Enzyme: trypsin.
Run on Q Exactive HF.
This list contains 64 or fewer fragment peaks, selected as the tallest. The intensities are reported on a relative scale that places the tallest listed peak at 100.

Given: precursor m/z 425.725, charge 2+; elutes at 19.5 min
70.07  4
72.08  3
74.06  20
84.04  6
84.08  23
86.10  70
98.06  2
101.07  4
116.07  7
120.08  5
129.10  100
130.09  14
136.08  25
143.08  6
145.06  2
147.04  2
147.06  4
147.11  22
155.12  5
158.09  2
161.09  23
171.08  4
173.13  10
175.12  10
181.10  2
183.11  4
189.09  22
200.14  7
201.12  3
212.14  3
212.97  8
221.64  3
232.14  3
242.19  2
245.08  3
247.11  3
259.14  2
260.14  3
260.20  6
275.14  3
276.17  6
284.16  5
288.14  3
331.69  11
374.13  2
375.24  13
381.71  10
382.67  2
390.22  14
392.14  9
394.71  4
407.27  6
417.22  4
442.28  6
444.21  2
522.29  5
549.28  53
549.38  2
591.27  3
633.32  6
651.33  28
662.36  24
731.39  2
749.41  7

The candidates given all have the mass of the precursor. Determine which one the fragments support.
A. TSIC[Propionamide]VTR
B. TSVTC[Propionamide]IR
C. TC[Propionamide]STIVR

Which one? A, TSIC[Propionamide]VTR. Matching b and y ions: 8 for A, 5 for B and 2 for C.

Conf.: 99%
Ion assignments: y1 = 175.12, y2 = 276.17, y3 = 375.24, y4 = 549.28, y4(2+) = 275.14, y5 = 662.36, y5(2+) = 331.69, b2 = 189.09, y1-NH3 = 158.09, y2-NH3 = 259.14, b2-H2O = 171.08, b3-H2O = 284.16, a1 = 74.06, a2 = 161.09, internal-SI-CO = 173.13, internal-SI-H2O = 183.11, internal-SI = 201.12, internal-IC[Propionamide]-CO = 260.14, internal-IC[Propionamide] = 288.14, imm. V = 72.08, imm. L/I = 86.10
Likely co-fragmented peptide: AKEDFLK/2 at m/z 425.74, with y1 = 147.11, b2 = 200.14, y2 = 260.20, y3 = 407.27, b4 = 444.21, y4 = 522.29, b5 = 591.27, y5 = 651.33